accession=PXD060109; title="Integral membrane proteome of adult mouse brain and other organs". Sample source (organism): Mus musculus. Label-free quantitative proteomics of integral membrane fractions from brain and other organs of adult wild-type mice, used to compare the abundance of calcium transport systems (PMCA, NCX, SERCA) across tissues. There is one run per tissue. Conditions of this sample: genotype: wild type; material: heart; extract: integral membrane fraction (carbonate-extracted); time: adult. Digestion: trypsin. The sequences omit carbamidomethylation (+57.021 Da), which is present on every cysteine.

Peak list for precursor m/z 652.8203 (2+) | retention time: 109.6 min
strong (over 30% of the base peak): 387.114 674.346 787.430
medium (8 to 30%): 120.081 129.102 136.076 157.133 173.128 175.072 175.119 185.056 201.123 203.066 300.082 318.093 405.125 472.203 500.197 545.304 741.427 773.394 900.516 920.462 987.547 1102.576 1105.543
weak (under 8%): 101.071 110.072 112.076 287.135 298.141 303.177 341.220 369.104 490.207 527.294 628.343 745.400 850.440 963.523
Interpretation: DSDSILET[Formyl]LQR (confidence 0.90)
Modifications: formylation on T8
Chemical formula: C53H89N15O23
Precursor error: +0.4 ppm
Intensity explained: 71%
Cleavages seen: 8 of 10
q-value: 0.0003
From protein: NADH dehydrogenase [ubiquinone] flavoprotein 2, mitochondrial (Ndufv2, Q9D6J6)
Location: 143-153
Protein's organism: Mus musculus
Measured neutral mass: 1303.626 Da
Stretches of unproven order: D1-S2, T8-L9
Identified fragments: y1 at 175.12, y2 at 303.18, y4 at 545.30, y5 at 674.35, y6 at 787.43, y7 at 900.52, y8 at 987.55, y9 at 1102.58, b2 at 203.07, b3 at 318.09, b4 at 405.13, y4-H2O at 527.29, b2-H2O at 185.06, b3-H2O at 300.08, b4-H2O at 387.11, b5-H2O at 500.20, a2 at 175.07, internal SI-CO at 173.13, internal SI at 201.12, immonium Q at 101.07